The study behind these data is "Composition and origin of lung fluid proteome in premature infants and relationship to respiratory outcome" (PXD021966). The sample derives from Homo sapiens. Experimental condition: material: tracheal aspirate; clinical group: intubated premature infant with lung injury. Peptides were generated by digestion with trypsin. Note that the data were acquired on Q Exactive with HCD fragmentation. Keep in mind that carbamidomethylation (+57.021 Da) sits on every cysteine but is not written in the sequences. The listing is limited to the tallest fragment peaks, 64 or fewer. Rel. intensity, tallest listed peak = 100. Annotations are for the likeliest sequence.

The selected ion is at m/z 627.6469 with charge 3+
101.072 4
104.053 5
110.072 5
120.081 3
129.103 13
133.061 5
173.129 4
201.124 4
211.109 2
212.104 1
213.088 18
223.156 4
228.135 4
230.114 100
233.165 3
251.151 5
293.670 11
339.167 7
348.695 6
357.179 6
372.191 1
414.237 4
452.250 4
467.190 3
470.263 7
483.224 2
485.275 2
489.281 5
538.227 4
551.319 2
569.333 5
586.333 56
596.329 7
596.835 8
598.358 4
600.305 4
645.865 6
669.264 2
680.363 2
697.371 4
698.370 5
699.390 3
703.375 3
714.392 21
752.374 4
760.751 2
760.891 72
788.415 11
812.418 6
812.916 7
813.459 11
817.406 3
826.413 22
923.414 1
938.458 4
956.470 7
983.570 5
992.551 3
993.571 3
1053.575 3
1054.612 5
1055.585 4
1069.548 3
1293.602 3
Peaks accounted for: 133.06 y1 +N, 230.11 y2 +P, 414.24 b4, 485.28 b5 +A, 598.36 b6 +L, 596.33 b12(2+), 645.87 b13(2+) +V, 703.38 b14(2+) +D, 760.89 b15(2+) +D, 826.41 b16(2+) +M, 212.10 y2-18, 213.09 y2-17, 752.37 b15-17(2+), 817.41 b16-18(2+), 357.18 int VADA, 467.19 int HVDD, 104.05 imm. M, 110.07 imm. H, 596.84 b12(2+) isotope
Candidates, best first:
  KVADALTNAVAHVDDMPN	99%
Elemental formula: C79H129N23O28S | Monoisotopic mass: 1879.9098 Da | Mass error: +4.8 ppm | Share of listed intensity explained: 51% | Backbone bonds with an ion: 9 of 17 | Protein: Hemoglobin subunit alpha (HBA1, P69905) | Location: 62-79 | Organism: Homo sapiens | Measured neutral mass: 1879.919 Da